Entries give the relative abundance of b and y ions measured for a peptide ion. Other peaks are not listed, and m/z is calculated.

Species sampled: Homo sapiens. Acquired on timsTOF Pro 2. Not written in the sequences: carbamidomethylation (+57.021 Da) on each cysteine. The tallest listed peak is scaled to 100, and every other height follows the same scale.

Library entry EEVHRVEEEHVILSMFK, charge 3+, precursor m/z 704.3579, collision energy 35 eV
(294.181 41) y(2)+
(425.222 14) y(3)+
(487.778 54) y(8)++
(504.741 78) b(8)++
(512.254 44) y(4)+
(552.299 67) y(9)++
(569.262 60) b(9)++
(616.821 100) y(10)++
(625.338 41) y(5)+
(637.792 84) b(10)++
(651.321 49) b(5)+
(687.326 62) b(11)++
(730.876 59) y(12)++
(738.422 65) y(6)+
(743.868 91) b(12)++
(750.389 30) b(6)+
(800.410 88) b(13)++
(808.927 52) y(13)++
(837.490 63) y(7)+
(843.926 51) b(14)++
(877.456 43) y(14)++
(879.432 43) b(7)+
(909.446 41) b(15)++
(926.991 46) y(15)++
(982.980 55) b(16)++
(1008.474 41) b(8)+
(1137.517 24) b(9)+
(1373.644 22) b(11)+

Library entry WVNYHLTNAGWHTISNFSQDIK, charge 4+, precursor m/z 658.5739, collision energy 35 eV
(252.145 55) y(4)++
(260.197 77) y(2)+
(286.155 43) b(2)+
(375.224 54) y(3)+
(400.198 34) b(3)+
(457.730 68) b(7)++
(503.282 23) y(4)+
(514.751 63) b(8)++
(526.275 26) y(9)++
(590.314 46) y(5)+
(645.328 71) y(11)++
(700.320 78) b(5)+
(737.383 50) y(6)+
(738.367 64) y(12)++
(740.349 54) b(12)++
(766.878 49) y(13)++
(790.873 55) b(13)++
(802.397 78) y(14)++
(813.404 6) b(6)+
(851.426 36) y(7)+
(859.418 73) y(15)++
(909.942 100) y(16)++
(938.458 75) y(8)+
(947.953 61) b(16)++
(966.484 82) y(17)++
(1028.495 32) b(8)+
(1035.014 84) y(18)++
(1051.542 76) y(9)+
(1099.532 21) b(9)+
(1152.589 45) y(10)+
(1156.553 7) b(10)+
(1289.648 27) y(11)+

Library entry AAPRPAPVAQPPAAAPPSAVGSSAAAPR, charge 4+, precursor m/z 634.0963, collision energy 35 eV
(343.209 44) y(3)+
(396.235 35) b(4)+
(408.222 46) y(9)++
(414.246 54) y(4)+
(480.275 52) b(10)++
(485.283 52) y(5)+
(487.257 41) y(11)++
(535.783 44) y(12)++
(564.325 69) b(6)+
(572.315 20) y(6)+
(584.309 56) y(13)++
(612.846 100) b(13)++
(659.347 34) y(7)+
(661.378 44) b(7)+
(683.883 92) b(15)++
(716.369 55) y(8)+
(760.446 64) b(8)+
(787.918 44) y(18)++
(815.437 91) y(9)+
(831.484 79) b(9)+
(886.474 24) y(10)+
(959.542 53) b(10)+
(973.506 48) y(11)+
(1069.571 6) y(24)++
(1070.559 21) y(12)+
(1167.612 63) y(13)+
(1224.685 35) b(13)+

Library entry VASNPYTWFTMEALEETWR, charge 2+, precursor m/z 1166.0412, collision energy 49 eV
(361.198 53) y(2)+
(469.241 100) b(5)+
(632.304 38) b(6)+
(720.331 33) y(5)+
(733.352 19) b(7)+
(833.415 25) y(6)+
(1033.495 37) y(8)+
(1066.499 37) b(9)+
(1167.547 54) b(10)+
(1265.583 38) y(10)+
(1298.587 38) b(11)+
(1412.651 21) y(11)+

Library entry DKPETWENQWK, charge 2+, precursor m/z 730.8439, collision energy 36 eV
(333.192 87) y(2)+
(461.251 77) y(3)+
(571.272 42) b(5)+
(575.294 100) y(4)+
(704.336 74) y(5)+
(757.352 84) b(6)+
(886.394 88) b(7)+
(890.416 54) y(6)+
(991.463 55) y(7)+
(1120.506 57) y(8)+
(1128.496 49) b(9)+
(1217.559 81) y(9)+
(1314.575 46) b(10)+

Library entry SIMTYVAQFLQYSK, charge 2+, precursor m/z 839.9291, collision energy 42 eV
(332.164 78) b(3)+
(397.208 60) y(3)+
(433.212 50) b(4)+
(525.267 65) y(4)+
(596.275 48) b(5)+
(638.351 63) y(5)+
(695.343 69) b(6)+
(766.380 84) b(7)+
(785.419 84) y(6)+
(913.478 34) y(7)+
(984.515 100) y(8)+
(1083.583 48) y(9)+
(1154.591 19) b(10)+
(1246.647 44) y(10)+
(1347.694 42) y(11)+
(1478.735 42) y(12)+

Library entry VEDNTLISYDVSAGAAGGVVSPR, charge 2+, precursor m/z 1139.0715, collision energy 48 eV
(272.172 76) y(2)+
(359.204 55) y(3)+
(559.236 62) b(5)+
(672.320 70) b(6)+
(785.404 63) b(7)+
(872.436 100) b(8)+
(941.516 65) y(11)+
(1028.548 79) y(12)+
(1035.499 31) b(9)+
(1127.617 61) y(13)+
(1150.526 19) b(10)+
(1249.595 8) b(11)+
(1405.707 19) y(15)+
(1407.664 73) b(13)+
(1492.739 54) y(16)+
(1605.823 43) y(17)+

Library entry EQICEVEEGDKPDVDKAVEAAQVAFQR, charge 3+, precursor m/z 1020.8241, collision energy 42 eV
(258.108 53) b(2)+
(521.283 56) y(4)+
(748.410 46) y(6)+
(766.415 74) y(14)++
(819.447 81) y(7)+
(872.455 100) y(16)++
(890.484 11) y(8)+
(971.939 61) b(17)++
(994.016 81) y(18)++
(1019.527 32) y(9)+
(1021.473 70) b(18)++
(1022.527 80) y(19)++
(1085.994 18) b(19)++
(1087.048 50) y(20)++
(1118.595 46) y(10)+
(1201.103 87) y(22)++
(1402.182 65) y(25)++
(1443.677 93) b(26)++

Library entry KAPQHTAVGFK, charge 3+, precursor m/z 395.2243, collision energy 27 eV
(294.181 57) y(2)+
(332.182 9) b(6)++
(351.203 100) y(3)+
(380.211 43) y(7)++
(425.251 23) b(4)+
(450.271 24) y(4)+
(492.767 50) y(9)++
(521.308 40) y(5)+
(528.285 41) y(10)++
(562.310 52) b(5)+
(622.356 74) y(6)+
(663.357 29) b(6)+
(734.394 41) b(7)+
(759.415 28) y(7)+
(887.473 36) y(8)+
(890.484 20) b(9)+